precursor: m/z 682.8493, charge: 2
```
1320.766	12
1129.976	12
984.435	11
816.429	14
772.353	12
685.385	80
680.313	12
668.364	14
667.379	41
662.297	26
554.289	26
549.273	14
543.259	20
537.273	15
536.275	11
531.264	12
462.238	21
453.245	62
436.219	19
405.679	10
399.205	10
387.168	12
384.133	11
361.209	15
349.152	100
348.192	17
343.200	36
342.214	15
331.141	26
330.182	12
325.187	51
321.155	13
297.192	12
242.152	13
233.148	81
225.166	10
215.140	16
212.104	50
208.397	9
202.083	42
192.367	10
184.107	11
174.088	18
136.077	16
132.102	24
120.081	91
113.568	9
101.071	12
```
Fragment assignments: 132.102 (y1+); 233.148 (y2+); 361.209 (y3+); 685.385 (y6+); 816.429 (y7+); 202.083 (b2+); 349.152 (b3+); 462.238 (b4+); 549.273 (b5+); 680.313 (b6+); 215.140 (y2-H2O+); 343.200 (y3-H2O+); 667.379 (y6-H2O+); 668.364 (y6-NH3+); 331.141 (b3-H2O+); 531.264 (b5-H2O+); 662.297 (b6-H2O+); 174.088 (a2+); 321.155 (a3+); 184.107 (PN-CO internal); 212.104 (PN internal); 242.152 (LQ internal); 325.187 (PNL internal); 330.182 (SFL-H2O internal); 348.192 (SFL internal); 453.245 (PNLQ internal); 101.071 (Imm-Q); 120.081 (Imm-F)
Sequences that fit:
* NSFLSMPNLQTL, firm
Modified residues: none; Precursor mass error: +2.5 ppm; Explained intensity: 78%; Cleavages seen: 8 of 11; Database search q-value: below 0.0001; Organism: Cellulophaga lytica; Residues whose order the peaks leave open: N1-S2, P7-L9

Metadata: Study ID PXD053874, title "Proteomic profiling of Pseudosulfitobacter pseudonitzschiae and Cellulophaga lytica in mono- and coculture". The study's record names Cellulophaga lytica and Pseudosulfitobacter pseudonitzschiae. Recorded for this sample: material: cells from agar colonies; medium: RMAR agar (1.2% agar). Peptides were produced with trypsin as the protease. Tandem mass spectra were obtained on Orbitrap Exploris 480 by means of HCD fragmentation.